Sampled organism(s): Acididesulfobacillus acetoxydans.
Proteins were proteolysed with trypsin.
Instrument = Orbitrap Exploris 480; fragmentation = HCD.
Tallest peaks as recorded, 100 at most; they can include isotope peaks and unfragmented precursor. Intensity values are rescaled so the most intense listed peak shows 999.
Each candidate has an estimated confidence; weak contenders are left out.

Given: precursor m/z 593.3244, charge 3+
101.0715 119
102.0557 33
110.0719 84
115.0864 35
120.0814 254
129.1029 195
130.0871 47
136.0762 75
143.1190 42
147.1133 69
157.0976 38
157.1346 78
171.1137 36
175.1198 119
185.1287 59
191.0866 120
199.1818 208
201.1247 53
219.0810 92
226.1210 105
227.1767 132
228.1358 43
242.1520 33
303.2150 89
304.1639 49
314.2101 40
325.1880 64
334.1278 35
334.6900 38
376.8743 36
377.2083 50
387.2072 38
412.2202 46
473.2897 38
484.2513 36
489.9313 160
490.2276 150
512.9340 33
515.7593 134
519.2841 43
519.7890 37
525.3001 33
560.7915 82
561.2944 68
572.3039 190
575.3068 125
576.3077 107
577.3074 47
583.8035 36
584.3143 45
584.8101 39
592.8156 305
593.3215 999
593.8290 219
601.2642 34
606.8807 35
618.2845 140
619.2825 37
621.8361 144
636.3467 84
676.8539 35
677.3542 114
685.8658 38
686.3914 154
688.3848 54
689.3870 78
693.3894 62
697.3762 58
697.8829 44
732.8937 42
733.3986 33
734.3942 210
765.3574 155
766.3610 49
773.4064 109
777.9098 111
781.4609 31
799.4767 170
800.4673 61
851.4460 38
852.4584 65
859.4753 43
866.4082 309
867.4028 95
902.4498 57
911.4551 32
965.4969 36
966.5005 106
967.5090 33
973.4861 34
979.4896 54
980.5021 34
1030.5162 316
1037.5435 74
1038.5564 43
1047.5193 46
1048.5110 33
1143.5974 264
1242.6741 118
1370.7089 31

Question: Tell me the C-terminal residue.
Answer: Arginine (R).

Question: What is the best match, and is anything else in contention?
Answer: KLTAGSQLLTFQGEER
Match confidence: 99%

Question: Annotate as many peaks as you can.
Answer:
  175.1198 y(1)
  304.1639 y(2)
  490.2276 y(4)
  618.2845 y(5)
  765.3574 y(6)
  866.4082 y(7)
  979.4896 y(8)
  686.3914 b(7)
  799.4767 b(8)
  601.2642 y(5)-NH3
  334.6900 b(7)-H2O²⁺
  781.4609 b(8)-H2O
  593.3215 precursor³⁺
  101.0715 immonium Q
  102.0557 immonium E
  120.0814 immonium F
  619.2825 y(5) 13C
  766.3610 y(6) 13C